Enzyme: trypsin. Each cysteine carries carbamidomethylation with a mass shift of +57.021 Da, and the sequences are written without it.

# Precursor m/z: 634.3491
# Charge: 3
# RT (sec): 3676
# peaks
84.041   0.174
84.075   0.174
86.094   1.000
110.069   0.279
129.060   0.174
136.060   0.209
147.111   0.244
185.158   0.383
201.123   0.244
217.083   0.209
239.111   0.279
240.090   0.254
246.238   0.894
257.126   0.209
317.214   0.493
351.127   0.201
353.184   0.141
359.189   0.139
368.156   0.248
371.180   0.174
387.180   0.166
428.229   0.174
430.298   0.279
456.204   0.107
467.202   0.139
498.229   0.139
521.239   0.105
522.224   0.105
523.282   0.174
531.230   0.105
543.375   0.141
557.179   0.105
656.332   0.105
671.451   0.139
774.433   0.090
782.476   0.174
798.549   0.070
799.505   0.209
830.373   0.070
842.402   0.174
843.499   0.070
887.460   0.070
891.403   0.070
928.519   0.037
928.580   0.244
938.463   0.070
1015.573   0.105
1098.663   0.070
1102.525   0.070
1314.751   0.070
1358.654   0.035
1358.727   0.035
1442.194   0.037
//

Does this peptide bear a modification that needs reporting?
None.

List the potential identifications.
LGDTSLSEGLEQQLLGLK, probability 99%

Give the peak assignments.
86.094,immonium L/I
317.214,y3
430.298,y4
147.111,y1
799.505,y7
84.041,immonium E-H2O
782.476,y7-NH3
842.402,b9-H2O
387.180,b4
543.375,y5
359.189,a4
671.451,y6
456.204,b5-H2O
656.332,b7-H2O
1098.663,y10
1102.525,b11
1314.751,y12
928.519,y8
1358.654,b13